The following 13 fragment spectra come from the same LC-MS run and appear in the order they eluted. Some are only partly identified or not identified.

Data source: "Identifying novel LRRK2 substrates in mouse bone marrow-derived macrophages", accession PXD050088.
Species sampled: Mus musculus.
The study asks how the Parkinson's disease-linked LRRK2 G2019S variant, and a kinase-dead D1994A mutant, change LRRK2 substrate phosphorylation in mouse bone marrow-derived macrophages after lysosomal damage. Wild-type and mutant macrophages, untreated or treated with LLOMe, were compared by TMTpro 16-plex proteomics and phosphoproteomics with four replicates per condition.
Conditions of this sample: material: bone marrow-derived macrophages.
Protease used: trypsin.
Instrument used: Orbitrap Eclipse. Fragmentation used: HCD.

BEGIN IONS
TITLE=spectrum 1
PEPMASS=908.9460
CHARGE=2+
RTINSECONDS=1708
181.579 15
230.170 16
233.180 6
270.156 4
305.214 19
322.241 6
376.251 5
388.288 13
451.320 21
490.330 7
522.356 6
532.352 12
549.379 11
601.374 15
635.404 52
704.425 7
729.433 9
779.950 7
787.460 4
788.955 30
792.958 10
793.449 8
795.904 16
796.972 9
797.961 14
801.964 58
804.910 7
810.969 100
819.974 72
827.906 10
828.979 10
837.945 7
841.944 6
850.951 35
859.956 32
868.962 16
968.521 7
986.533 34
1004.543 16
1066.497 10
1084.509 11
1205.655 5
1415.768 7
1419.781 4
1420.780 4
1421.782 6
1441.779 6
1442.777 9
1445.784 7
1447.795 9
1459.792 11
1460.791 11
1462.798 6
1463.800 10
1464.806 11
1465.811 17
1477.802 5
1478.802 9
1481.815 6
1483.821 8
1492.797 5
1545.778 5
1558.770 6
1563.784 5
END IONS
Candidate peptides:
  (+304.21)-ARS(+79.97)QSTS(+79.97)PSK(+304.21) - 0.70
  (+304.21)-ARSQST(+79.97)S(+79.97)PSK(+304.21) - 0.10
  (+304.21)-ARSQS(+79.97)TS(+79.97)PSK(+304.21) - 0.10
What each peak is for the first candidate:
cleaved tag 305.214
b1 376.251
y1 451.320
b2 532.352
b3-H3PO4 601.374
y3 635.404
y4-H3PO4 704.425
b4-H3PO4 729.433
prec-H3PO4++ 859.956
b7-H3PO4 1084.509

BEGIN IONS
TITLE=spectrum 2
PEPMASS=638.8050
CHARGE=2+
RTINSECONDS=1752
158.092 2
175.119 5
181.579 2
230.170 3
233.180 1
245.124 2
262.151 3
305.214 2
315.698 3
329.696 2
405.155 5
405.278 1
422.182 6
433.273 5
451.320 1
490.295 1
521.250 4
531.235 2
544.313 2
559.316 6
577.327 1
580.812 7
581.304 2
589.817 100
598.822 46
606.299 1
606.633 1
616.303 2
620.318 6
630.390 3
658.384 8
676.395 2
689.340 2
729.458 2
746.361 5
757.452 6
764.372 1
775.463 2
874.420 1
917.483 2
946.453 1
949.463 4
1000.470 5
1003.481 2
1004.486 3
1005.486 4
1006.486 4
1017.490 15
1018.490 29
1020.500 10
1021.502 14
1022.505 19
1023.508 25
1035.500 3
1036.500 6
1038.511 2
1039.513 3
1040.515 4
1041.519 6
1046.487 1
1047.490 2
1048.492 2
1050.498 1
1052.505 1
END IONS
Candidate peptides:
  (+304.21)-QGS(+79.97)VVC(+57.02)SR - 0.99
What each peak is:
y1-NH3 158.092
y1 175.119
y2-NH3 245.124
y2 262.151
cleaved tag 305.214
y3-NH3 405.155
a1 405.278
y3 422.182
b1 433.273
b2 490.295
y4 521.250
b3-H3PO4 559.316
prec-H3PO4++ 589.817
y5 620.318
b4-H3PO4 658.384
y6-H3PO4 689.340
y7-H3PO4 746.361
b5-H3PO4 757.452
b6-H3PO4 917.483

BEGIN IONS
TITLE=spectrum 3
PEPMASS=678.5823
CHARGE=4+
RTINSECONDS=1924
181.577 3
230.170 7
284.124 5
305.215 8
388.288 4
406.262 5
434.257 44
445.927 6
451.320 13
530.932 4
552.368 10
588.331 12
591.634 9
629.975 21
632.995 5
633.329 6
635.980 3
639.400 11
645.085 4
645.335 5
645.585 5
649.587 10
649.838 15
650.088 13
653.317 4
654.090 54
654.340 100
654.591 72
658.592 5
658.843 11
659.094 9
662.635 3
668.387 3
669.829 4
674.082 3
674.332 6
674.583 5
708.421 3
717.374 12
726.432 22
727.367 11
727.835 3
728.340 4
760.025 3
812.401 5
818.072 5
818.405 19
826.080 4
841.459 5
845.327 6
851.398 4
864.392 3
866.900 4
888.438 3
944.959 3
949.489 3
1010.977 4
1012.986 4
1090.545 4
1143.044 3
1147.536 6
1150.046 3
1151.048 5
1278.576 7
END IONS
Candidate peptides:
  (+304.21)-EPGEGGGTSSDRRLS(+79.97)DSSTK(+304.21) - 0.95
What each peak is:
int PGE 284.124
cleaved tag 305.215
a1 406.262
b1 434.257
y1 451.320
b13+++ 530.932
y2 552.368
b3 588.331
y3 639.400
prec-H3PO4++++ 654.090
prec-H3PO4++++ 13C 654.340
prec-H3PO4++++ 13C2 654.591
b16+++ 662.635
y9-H3PO4++ 668.387
prec-H2O++++ 674.082
prec-NH3++++ 674.332
prec-NH3++++ 13C 674.583
y4-H2O 708.421
b4 717.374
y4 726.432
y19+++ 760.025
y11++ 818.405
y5 841.459
b7 888.438
y19-H3PO4++ 1090.545
b11 1278.576

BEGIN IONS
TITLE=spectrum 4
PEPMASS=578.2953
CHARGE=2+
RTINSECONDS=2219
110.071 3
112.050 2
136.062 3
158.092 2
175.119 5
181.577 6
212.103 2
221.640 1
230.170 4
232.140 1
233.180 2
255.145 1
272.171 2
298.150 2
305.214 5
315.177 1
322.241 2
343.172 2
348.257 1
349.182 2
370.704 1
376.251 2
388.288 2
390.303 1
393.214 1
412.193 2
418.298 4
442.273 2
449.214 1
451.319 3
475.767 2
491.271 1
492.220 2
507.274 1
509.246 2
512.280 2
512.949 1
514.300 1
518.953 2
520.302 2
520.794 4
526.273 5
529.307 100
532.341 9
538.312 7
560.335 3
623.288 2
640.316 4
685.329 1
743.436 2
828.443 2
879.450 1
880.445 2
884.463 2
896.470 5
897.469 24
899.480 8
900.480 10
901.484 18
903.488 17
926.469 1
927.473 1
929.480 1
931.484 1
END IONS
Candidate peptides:
  (+304.21)-LNPNAS(+79.97)R - 0.95
What each peak is:
y1-NH3 158.092
y1 175.119
int NP 212.103
cleaved tag 305.214
y3-H3PO4 315.177
a1 390.303
b1 418.298
y5-H3PO4 526.273
prec-H3PO4++ 529.307
b2 532.341
y6-H3PO4 640.316
b4 743.436

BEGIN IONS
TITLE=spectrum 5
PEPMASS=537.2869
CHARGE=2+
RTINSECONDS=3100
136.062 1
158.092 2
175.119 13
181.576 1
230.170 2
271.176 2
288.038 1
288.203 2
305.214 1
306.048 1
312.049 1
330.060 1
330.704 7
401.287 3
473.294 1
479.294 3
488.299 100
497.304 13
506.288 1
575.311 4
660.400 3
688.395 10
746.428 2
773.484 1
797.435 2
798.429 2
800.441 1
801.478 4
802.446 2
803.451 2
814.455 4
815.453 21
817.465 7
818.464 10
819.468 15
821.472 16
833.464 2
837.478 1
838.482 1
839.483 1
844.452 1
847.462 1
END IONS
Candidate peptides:
  (+304.21)-GSGS(+79.97)LLR - 0.95
What each peak is:
y1-NH3 158.092
y1 175.119
y2-NH3 271.176
y2 288.203
cleaved tag 305.214
y3 401.287
prec-H3PO4++ 488.299
b3 506.288
b4-H3PO4 575.311
b5-H3PO4 688.395
b6-H3PO4 801.478

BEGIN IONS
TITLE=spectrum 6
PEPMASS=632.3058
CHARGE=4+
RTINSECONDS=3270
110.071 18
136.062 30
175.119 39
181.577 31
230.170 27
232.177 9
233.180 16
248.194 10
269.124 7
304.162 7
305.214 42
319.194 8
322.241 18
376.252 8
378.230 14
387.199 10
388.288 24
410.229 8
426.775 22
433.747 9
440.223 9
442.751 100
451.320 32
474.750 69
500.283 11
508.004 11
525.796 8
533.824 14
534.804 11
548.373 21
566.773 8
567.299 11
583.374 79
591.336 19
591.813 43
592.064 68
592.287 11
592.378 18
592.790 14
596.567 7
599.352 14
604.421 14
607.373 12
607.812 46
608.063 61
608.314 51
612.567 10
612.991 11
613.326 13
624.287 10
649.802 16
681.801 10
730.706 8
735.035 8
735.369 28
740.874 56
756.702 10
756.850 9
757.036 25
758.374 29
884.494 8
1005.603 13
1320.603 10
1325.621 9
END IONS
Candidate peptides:
  (+304.21)-K(+304.21)DVDDDS(+79.97)DERVLM(+15.99)ER - 0.99
What each peak is:
y1 175.119
y2 304.162
cleaved tag 305.214
y6-CH4SO++ 378.230
y3-CH4SO 387.199
y6++ 410.229
b2++ 426.775
y7-CH4SO++ 442.751
y7++ 474.750
y4-CH4SO 500.283
b4++ 533.824
y9-H3PO4++ 566.773
b5++ 591.336
y5-CH4SO 599.352
prec-H3PO4++++ 607.812
prec-H3PO4++++ 13C 608.063
prec-H3PO4++++ 13C2 608.314
y10-H3PO4++ 624.287
y11-H3PO4++ 681.801
b8-H3PO4++ 740.874
y7-CH4SO 884.494

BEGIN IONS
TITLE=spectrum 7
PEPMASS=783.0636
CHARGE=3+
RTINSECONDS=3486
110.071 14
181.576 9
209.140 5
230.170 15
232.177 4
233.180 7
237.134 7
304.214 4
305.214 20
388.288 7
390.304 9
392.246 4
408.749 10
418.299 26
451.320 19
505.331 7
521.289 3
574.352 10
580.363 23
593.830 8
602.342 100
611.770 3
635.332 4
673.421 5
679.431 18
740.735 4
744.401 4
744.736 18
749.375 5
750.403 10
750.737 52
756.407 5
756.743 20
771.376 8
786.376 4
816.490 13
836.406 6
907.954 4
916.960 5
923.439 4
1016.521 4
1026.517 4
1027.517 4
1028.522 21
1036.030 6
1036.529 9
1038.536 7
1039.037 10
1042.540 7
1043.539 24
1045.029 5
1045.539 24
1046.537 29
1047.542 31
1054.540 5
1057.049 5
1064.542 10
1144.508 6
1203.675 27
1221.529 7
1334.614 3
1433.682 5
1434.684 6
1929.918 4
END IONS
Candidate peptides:
  (+304.21)-LSS(+79.97)VEEDPGANQERK(+304.21) - 0.98
What each peak is:
y2++ 304.214
cleaved tag 305.214
a1 390.304
b1 418.299
y1 451.320
b2 505.331
b3-H3PO4 574.352
y8-NH3++ 593.830
y8++ 602.342
b4-H3PO4 673.421
prec-H3PO4+++ 750.403
b7-H3PO4 1046.537
b7-H3PO4 13C 1047.542
b7 1144.508
y8 1203.675

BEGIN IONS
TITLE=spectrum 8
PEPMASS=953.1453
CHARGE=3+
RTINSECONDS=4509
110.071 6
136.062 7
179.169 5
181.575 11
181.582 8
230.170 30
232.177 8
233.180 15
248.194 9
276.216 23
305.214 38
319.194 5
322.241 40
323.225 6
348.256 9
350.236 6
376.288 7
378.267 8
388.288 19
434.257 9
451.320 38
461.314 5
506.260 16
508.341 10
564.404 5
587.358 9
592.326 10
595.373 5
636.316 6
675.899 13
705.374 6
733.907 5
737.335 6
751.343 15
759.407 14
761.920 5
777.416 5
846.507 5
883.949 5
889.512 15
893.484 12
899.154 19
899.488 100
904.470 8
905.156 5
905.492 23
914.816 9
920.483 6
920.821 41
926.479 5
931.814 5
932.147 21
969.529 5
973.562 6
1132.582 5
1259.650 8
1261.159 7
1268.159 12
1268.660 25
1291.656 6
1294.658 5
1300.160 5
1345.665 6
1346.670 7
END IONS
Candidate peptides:
  (+304.21)-RGSGDT(+79.97)SISM(+15.99)DTEASIREIK(+304.21) - 0.25
  (+304.21)-RGSGDTS(+79.97)ISM(+15.99)DTEASIREIK(+304.21) - 0.25
  (+304.21)-RGS(+79.97)GDTSISM(+15.99)DTEASIREIK(+304.21) - 0.20
  (+304.21)-RGSGDTSIS(+79.97)M(+15.99)DTEASIREIK(+304.21) - 0.10
What each peak is for the first candidate:
cleaved tag 305.214
y1 451.320
b1 461.314
y2 564.404
b3-H2O 587.358
y9++ 675.899
b5-H2O 759.407
b5 777.416
prec-H3PO4+++ 920.483
prec-CH4SO+++ 931.814

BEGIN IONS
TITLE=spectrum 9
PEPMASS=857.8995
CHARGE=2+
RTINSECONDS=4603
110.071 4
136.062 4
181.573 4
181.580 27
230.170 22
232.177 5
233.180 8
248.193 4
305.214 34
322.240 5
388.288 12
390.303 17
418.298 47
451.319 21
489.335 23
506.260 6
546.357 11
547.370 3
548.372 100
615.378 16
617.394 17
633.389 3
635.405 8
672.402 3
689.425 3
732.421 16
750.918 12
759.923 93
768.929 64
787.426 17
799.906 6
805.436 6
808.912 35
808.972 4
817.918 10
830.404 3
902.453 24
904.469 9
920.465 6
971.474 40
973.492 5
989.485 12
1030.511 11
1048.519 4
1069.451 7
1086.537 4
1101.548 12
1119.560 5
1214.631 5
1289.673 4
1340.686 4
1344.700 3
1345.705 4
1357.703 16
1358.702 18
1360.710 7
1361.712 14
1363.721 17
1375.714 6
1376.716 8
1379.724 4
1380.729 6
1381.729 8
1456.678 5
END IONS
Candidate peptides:
  (+304.21)-LAGS(+79.97)GDDS(+79.97)PK(+304.21) - 0.99
What each peak is:
cleaved tag 305.214
a1 390.303
b1 418.298
y1 451.319
b2 489.335
b3 546.357
y2 548.372
b4-H3PO4 615.378
y3-H3PO4 617.394
b5-H3PO4 672.402
y4-H3PO4 732.421
b6-H3PO4 787.426
prec-H3PO4++ 808.912
y4 830.404
b7-H3PO4 902.453
y6-H3PO4 904.469
b8-H3PO4 1069.451

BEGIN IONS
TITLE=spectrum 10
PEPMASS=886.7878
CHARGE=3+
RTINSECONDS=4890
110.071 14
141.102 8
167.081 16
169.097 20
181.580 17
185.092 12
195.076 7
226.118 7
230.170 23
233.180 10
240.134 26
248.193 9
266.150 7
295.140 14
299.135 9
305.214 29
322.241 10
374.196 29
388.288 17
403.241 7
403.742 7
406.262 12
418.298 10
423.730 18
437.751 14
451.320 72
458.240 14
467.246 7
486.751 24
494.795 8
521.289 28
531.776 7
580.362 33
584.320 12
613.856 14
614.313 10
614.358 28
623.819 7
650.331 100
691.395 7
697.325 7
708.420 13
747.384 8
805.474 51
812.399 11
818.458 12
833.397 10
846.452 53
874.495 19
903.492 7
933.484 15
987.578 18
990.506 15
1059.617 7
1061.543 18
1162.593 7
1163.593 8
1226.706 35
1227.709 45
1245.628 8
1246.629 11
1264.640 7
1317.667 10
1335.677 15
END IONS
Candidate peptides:
  (+304.21)-TDEPVSGATTAPAALS(+79.97)PQEK(+304.21) - 0.99
What each peak is:
int AP-CO 141.102
int AP 169.097
int PQ 226.118
int APA 240.134
cleaved tag 305.214
y4++ 403.241
y4++ 13C 403.742
b1 406.262
y5-H3PO4++ 437.751
y1 451.320
b2 521.289
y2 580.362
y9-H3PO4++ 613.856
y8++ 614.313
b3 650.331
y3-NH3 691.395
y3 708.420
b4 747.384
y4 805.474
a5 818.458
b5 846.452
y5-H3PO4 874.495
b6 933.484
y6-H3PO4 987.578
b7 990.506
b8 1061.543
b9 1162.593
b9 13C 1163.593
y9-H3PO4 1226.706
y9-H3PO4 13C 1227.709
b10-H2O 1245.628
b10-H2O 13C 1246.629

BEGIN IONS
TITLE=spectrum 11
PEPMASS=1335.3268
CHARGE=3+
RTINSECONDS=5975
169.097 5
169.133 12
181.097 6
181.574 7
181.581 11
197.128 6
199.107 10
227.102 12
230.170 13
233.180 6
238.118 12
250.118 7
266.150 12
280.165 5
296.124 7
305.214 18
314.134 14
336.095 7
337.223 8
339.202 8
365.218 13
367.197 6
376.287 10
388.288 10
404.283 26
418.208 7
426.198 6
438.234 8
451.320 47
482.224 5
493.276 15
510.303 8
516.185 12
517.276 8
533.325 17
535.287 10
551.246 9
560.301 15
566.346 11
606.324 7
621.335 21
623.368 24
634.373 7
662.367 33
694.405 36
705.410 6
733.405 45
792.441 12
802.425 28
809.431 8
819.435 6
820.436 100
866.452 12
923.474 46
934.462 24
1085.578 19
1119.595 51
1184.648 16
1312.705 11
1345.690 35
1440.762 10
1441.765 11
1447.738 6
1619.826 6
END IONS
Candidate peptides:
  (+304.21)-VEEASPPAVQQPTDPAS(+79.97)PTVATTPEPVGGDAGDK(+304.21) - 0.50
  (+304.21)-VEEASPPAVQQPTDPASPTVATT(+79.97)PEPVGGDAGDK(+304.21) - 0.25
  (+304.21)-VEEASPPAVQQPT(+79.97)DPASPTVATTPEPVGGDAGDK(+304.21) - 0.10
  (+304.21)-VEEASPPAVQQPTDPASPT(+79.97)VATTPEPVGGDAGDK(+304.21) - 0.05
What each peak is for the first candidate:
int PA 169.097
int PV-CO 169.133
int PT-H2O 181.097
int PV 197.128
int PT 199.107
int PE 227.102
int PPA 266.150
int PTD-H2O 296.124
cleaved tag 305.214
int PTD 314.134
int PAS(+79.97) 336.095
int PPAV 365.218
a1 376.287
b1 404.283
int PVGGD 426.198
y1 451.320
int PTDPA 482.224
int PPAVQ 493.276
b2 533.325
y9++ 560.301
y2 566.346
int PPAVQQ 621.335
y3 623.368
a3 634.373
b3 662.367
y4 694.405
a4 705.410
b4 733.405
a5 792.441
b5-H2O 802.425
y5 809.431
b5 820.436
y6 866.452
y7 923.474
b8 1085.578
y9 1119.595
b9 1184.648
b10 1312.705
y11 1345.690
b11 1440.762
b11 13C 1441.765

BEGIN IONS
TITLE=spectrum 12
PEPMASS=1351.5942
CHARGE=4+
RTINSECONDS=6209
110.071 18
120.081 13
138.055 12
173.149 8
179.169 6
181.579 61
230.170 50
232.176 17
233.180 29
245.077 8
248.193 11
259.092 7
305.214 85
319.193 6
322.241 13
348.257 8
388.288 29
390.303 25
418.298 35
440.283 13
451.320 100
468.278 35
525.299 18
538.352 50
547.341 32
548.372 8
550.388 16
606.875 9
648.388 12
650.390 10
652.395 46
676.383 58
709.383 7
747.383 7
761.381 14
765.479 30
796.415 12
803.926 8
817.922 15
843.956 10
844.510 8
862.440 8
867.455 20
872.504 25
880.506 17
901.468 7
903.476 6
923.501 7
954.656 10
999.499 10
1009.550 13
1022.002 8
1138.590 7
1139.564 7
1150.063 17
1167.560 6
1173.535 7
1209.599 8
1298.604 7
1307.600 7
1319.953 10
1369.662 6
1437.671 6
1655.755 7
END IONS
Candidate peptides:
  (+304.21)-IEEPVSM(+15.99)EM(+15.99)DNHLSDK(+304.21)DESC(+57.02)YDNAEAAFS(+79.97)DDEEDLNSK(+304.21) - 0.45
  (+304.21)-IEEPVS(+79.97)M(+15.99)EM(+15.99)DNHLSDK(+304.21)DESC(+57.02)YDNAEAAFSDDEEDLNSK(+304.21) - 0.20
  (+304.21)-IEEPVSM(+15.99)EM(+15.99)DNHLS(+79.97)DK(+304.21)DESC(+57.02)YDNAEAAFSDDEEDLNSK(+304.21) - 0.10
  (+304.21)-IEEPVSM(+15.99)EM(+15.99)DNHLSDK(+304.21)DES(+79.97)C(+57.02)YDNAEAAFSDDEEDLNSK(+304.21) - 0.10
What each peak is for the first candidate:
imm(H) 110.071
imm(F) 120.081
int DE 245.077
int EE 259.092
cleaved tag 305.214
a1 390.303
b1 418.298
y1 451.320
y2 538.352
b2 547.341
a3 648.388
y3 652.395
b3 676.383
y4 765.479
a5 844.510
b5 872.504
y5 880.506
y6 1009.550
y7 1138.590
y10-H3PO4 1437.671

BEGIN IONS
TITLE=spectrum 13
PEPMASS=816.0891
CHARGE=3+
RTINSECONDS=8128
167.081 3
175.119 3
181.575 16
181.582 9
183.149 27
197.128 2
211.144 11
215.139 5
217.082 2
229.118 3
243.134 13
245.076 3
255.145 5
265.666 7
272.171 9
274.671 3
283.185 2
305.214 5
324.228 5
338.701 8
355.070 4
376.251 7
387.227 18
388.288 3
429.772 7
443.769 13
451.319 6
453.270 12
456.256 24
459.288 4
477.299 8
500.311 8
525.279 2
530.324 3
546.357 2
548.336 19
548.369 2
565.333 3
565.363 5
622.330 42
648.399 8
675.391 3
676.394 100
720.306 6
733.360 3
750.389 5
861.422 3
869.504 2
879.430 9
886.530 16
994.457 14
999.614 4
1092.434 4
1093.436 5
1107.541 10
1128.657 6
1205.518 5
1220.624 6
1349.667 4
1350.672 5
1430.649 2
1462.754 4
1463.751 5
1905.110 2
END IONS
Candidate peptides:
  (+304.21)-ATAQPIIEILDEQPS(+79.97)PSPR - 0.98
What each peak is:
y1 175.119
int PI-CO 183.149
int PI 211.144
int IE-CO 215.139
int DE-CO 217.082
int LD 229.118
int IE 243.134
int DE 245.076
y2-NH3 255.145
y2 272.171
cleaved tag 305.214
int PII 324.228
b1 376.251
int PIIE 453.270
y4 456.256
b2-H2O 459.288
b2 477.299
y5-H3PO4 525.279
b3-H2O 530.324
b3 548.336
y6-H3PO4 622.330
a4 648.399
b4 676.394
y6 720.306
y7-H3PO4 750.389
b6-NH3 869.504
y8-H3PO4 879.430
b6 886.530
y9-H3PO4 994.457
b7 999.614
y9 1092.434
y9 13C 1093.436
y10-H3PO4 1107.541
b8 1128.657
y10 1205.518
y11-H3PO4 1220.624
y12-H3PO4 1349.667
y12-H3PO4 13C 1350.672
y13-H3PO4 1462.754
y13-H3PO4 13C 1463.751